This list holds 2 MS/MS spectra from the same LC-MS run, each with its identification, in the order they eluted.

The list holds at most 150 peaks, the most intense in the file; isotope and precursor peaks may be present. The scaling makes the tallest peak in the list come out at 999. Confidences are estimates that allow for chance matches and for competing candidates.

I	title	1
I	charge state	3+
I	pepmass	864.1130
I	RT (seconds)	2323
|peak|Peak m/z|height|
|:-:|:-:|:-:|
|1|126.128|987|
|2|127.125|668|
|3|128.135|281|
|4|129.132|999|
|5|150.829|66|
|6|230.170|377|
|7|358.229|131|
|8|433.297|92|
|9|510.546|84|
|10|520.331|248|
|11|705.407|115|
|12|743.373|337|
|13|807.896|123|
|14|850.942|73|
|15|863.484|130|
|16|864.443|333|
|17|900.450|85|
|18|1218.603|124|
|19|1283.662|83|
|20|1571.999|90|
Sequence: [+229.1629]-QVEAERDELADELASNASGK[+229.1629], fairly confident
Theoretical neutral mass: 2589.3288 Da | Intensity explained: 80% | Observed mass: 2589.317 Da
Marked peaks: tag reporter at 126.128, tag reporter at 127.125, tag reporter at 128.135, tag reporter at 129.132, cleaved tag at 230.170, b1 at 358.229, y2 at 433.297, y3 at 520.331, y5 at 705.407, b11^2 at 743.373, b12^2 at 807.896

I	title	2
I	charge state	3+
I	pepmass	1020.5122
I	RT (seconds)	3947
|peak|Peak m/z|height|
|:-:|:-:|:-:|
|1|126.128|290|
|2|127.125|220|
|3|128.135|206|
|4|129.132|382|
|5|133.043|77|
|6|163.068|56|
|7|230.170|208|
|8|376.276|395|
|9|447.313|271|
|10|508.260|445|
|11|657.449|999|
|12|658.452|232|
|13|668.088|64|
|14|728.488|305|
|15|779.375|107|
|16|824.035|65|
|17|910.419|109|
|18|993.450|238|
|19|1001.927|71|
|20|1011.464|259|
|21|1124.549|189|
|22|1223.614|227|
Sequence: [+229.1629]-YDPSSMTIVSNASC[+57.0215]TTNC[+57.0215]LAPLAK[+229.1629], fairly confident
Theoretical neutral mass: 3058.5179 Da | Intensity explained: 95% | Observed mass: 3058.515 Da
Marked peaks: tag reporter at 126.128, tag reporter at 127.125, tag reporter at 128.135, tag reporter at 129.132, Imm-C(cam) at 133.043, cleaved tag at 230.170, y1 at 376.276, y2 at 447.313, b2 at 508.260, y4 at 657.449, y4 iso1 at 658.452, y5 at 728.488, b5 at 779.375, b6 at 910.419, b7-18 at 993.450, b7 at 1011.464, b8 at 1124.549, b9 at 1223.614

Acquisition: The biological source of the sample is Danio rerio. Zebrafish were exposed for 21 days to the aromatase inhibitor fadrozole at 0, 0.1, 1 and 10 µg/L in a fish short-term reproduction assay to link aromatase inhibition with reproductive effects. Liver and gonad proteomes of each sex were quantified by TMT-6plex, with the dose groups and replicates pooled into one multiplexed run per tissue. Tissue homogenized in urea/thiourea/CHAPS/TEAB; TCEP reduction, iodoacetamide alkylation, overnight trypsin digestion; TMT-6plex labelling and pooling; nanoLC gradient 5–95% acetonitrile, data-dependent acquisition on Q Exactive. Recorded for this sample: material: testis; time: 21 days exposure. The protease here was trypsin. Acquisition instrument: Q Exactive.